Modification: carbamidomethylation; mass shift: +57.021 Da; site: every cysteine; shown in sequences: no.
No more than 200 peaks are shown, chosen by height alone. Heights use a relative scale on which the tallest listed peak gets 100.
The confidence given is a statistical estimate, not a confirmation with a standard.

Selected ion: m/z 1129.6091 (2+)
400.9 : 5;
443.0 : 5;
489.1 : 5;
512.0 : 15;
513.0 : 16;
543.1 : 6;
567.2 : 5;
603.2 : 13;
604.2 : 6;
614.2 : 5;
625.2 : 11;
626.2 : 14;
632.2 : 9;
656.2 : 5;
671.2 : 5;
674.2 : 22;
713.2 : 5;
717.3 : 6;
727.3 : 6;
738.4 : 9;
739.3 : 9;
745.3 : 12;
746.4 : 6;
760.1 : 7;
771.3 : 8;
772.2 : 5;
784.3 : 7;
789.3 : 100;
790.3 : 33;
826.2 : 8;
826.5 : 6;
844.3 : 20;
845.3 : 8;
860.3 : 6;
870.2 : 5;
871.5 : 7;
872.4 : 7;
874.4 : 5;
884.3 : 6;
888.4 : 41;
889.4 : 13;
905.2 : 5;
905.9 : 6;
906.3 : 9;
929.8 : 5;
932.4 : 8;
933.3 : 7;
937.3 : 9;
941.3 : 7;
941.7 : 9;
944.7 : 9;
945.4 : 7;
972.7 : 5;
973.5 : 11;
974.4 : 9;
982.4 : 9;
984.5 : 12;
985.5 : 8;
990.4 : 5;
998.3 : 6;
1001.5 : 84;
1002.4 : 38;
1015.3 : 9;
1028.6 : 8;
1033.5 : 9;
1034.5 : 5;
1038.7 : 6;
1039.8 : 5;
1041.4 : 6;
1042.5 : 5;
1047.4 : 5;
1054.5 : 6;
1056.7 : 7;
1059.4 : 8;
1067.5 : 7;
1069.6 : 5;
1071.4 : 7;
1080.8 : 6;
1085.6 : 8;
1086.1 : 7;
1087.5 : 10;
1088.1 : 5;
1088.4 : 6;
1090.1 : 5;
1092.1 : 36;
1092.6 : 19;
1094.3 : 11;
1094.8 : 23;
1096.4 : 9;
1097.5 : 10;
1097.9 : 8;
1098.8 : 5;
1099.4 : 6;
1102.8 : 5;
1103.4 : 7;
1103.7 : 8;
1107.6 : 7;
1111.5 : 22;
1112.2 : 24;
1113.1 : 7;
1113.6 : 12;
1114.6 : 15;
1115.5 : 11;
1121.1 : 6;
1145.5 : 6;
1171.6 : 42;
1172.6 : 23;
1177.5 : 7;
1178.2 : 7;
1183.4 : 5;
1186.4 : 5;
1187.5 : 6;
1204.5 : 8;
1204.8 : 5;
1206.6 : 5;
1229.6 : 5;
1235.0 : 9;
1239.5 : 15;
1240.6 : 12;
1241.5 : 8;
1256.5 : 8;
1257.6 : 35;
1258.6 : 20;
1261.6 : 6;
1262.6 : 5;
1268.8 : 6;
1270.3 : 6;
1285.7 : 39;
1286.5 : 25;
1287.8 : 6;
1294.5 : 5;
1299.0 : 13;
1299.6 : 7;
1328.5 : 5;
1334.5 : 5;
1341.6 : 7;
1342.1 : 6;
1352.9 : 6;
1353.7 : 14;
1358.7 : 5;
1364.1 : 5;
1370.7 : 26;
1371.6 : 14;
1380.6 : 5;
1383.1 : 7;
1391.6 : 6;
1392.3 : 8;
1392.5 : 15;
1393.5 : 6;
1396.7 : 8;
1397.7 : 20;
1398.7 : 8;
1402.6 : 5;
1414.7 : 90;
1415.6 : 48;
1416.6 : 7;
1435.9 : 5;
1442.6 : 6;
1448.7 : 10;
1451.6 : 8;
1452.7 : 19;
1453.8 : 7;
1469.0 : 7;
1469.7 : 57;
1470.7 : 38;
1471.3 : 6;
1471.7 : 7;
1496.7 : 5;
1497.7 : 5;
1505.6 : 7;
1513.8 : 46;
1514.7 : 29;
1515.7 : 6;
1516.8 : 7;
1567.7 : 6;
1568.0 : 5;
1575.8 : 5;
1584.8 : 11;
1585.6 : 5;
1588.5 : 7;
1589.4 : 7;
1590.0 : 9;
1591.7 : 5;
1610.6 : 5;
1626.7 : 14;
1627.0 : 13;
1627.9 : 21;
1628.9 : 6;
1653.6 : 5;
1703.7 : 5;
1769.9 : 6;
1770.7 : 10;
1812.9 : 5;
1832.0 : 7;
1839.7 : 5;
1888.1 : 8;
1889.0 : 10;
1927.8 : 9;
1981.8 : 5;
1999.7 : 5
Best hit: ADAIGGFLVENGILVDANGTALK, probability 99%
Elemental formula: C100H164N26O33
Precursor error: +3.6 ppm
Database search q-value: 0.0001
Residues whose order the peaks leave open: D2-I4, G5-F7, G19-T20, A21-K23
Fragment ions: 603.2: y6, 674.2: y7, 789.3: y8, 888.4: y9, 1001.5: y10, 1114.6: y11, 1171.6: y12, 1285.7: y13, 1414.7: y14, 1513.8: y15, 1626.7: y16, 944.7: y19^2+, 1094.3: y22^2+, 632.2: b7, 745.3: b8, 844.3: b9, 973.5: b10, 1087.5: b11, 1257.6: b13, 1370.7: b14, 1469.7: b15, 1584.8: b16, 1769.9: b18, 1927.8: b20, 771.3: y8-18, 984.5: y10-17, 1396.7: y14-18, 1397.7: y14-17, 1496.7: y15-17, 1812.9: y18-18, 614.2: b7-18, 727.3: b8-18, 1239.5: b13-18, 1353.7: b14-17, 1451.6: b15-18, 1452.7: b15-17, 1567.7: b16-17, 717.3: a8, 1059.4: a11, 1229.6: a13, 746.4: b8 isotope, 790.3: y8 isotope, 845.3: b9 isotope, 889.4: y9 isotope, 985.5: y10-17 isotope, 1002.4: y10 isotope, 1115.5: y11 isotope, 1172.6: y12 isotope, 1240.6: b13-18 isotope, 1258.6: b13 isotope, 1286.5: y13 isotope, 1371.6: b14 isotope, 1398.7: y14-17 isotope, 1415.6: y14 isotope, 1453.8: b15-17 isotope, 1470.7: b15 isotope, 1497.7: y15-17 isotope, 1514.7: y15 isotope, 1585.6: b16 isotope

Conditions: The sample originates from Rhizobium cf. leguminosarum. Sample details: material: whole cell lysate; treatment: sulfoquinovose. The protease used was trypsin. Which instrument and fragmentation? LTQ Orbitrap Elite and CID. Fragment m/z values are accurate only to about 0.5.